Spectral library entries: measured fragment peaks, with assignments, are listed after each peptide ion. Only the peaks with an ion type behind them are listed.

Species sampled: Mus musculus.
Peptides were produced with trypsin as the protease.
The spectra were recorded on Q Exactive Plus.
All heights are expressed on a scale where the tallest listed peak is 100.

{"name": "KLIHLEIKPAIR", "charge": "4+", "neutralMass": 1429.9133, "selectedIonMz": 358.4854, "productMz": [102.06, 110.07, 158.09, 175.12, 225.16, 228.65, 242.19, 271.18, 288.20, 364.23, 380.19, 439.27, 456.29, 475.30, 477.32, 488.32, 492.33, 538.83, 584.38, 697.47, 717.43, 734.45, 826.51, 939.59], "int": [6, 44, 6, 33, 7, 16, 6, 4, 16, 11, 6, 5, 100, 11, 4, 5, 6, 8, 6, 5, 10, 4, 8, 4], "label": ["immonium E", "immonium H", "y1-NH3", "y1", "b2-NH3", "y4++", "b2", "y2-NH3", "y2", "int(LIH)", "int(HLE)", "y4-NH3", "y4", "b4-NH3", "int(LIHL)", "b8++", "b4", "y9++", "y5", "y6", "b6-NH3", "b6", "y7", "y8"]}
Certainty: almost certain, 99%

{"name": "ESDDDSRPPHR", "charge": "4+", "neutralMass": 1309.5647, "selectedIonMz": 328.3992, "productMz": [102.06, 110.07, 112.09, 158.09, 175.12, 199.07, 312.18, 375.21, 409.23, 432.72, 490.24, 506.28], "int": [35, 77, 23, 8, 100, 16, 18, 34, 22, 16, 19, 34], "label": ["a1", "immonium H", "immonium R-NH3", "y1-NH3", "y1", "b2-H2O", "y2", "y6++", "y3", "y7++", "y8++", "y4"]}
Certainty: almost certain, 99%

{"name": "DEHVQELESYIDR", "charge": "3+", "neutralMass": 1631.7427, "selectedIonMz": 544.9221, "productMz": [136.08, 158.09, 175.12, 223.11, 251.10, 273.12, 290.15, 364.12, 382.14, 403.23, 481.20, 566.29, 609.26, 653.32, 738.30, 764.36, 782.37, 851.39], "int": [97, 13, 100, 24, 10, 13, 29, 9, 42, 55, 33, 36, 36, 94, 85, 30, 48, 18], "label": ["immonium Y", "y1-NH3", "y1", "int(SY-CO)", "int(SY)", "y2-NH3", "y2", "b3-H2O", "b3", "y3", "b4", "y4", "b5", "y5", "b6", "y6-H2O", "y6", "b7"]}
Certainty: almost certain, 99%

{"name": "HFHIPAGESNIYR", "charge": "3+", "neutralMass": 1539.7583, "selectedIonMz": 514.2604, "productMz": [110.07, 120.08, 136.08, 141.10, 158.09, 169.10, 175.12, 226.12, 228.13, 285.13, 338.18, 404.18, 422.19, 507.28, 535.28, 565.31, 652.34, 838.40, 909.44, 1006.49], "int": [100, 53, 66, 38, 10, 19, 58, 12, 15, 27, 16, 87, 37, 11, 37, 11, 42, 69, 59, 31], "label": ["immonium H", "immonium F", "immonium Y", "int(PA-CO)", "y1-NH3", "int(PA)", "y1", "int(PAG)", "int(NI)", "b2", "y2", "b3-H2O", "b3", "a4", "b4", "y4", "y5", "y7", "y8", "y9"]}
Certainty: almost certain, 99%

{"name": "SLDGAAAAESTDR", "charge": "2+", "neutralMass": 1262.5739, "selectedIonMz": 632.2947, "productMz": [173.06, 173.13, 175.12, 199.07, 200.10, 201.12, 217.08, 244.09, 288.12, 315.13, 316.15, 355.16, 426.20, 444.21, 478.23, 497.23, 607.27, 678.30, 749.34, 820.38, 855.38, 891.41, 948.43, 1063.46], "int": [7, 100, 30, 6, 6, 31, 6, 16, 3, 6, 9, 8, 13, 3, 19, 8, 14, 40, 59, 69, 20, 10, 34, 52], "label": ["int(DG)", "a2", "y1", "int(ES-H2O)", "int(GAA)", "b2", "int(ES)", "int(DGA)", "int(AES)", "int(DGAA)", "b3", "b4-H2O", "b5-H2O", "b5", "y4", "b6-H2O", "y5", "y6", "y7", "y8", "b10-H2O", "y9", "y10", "y11"]}
Certainty: almost certain, 99%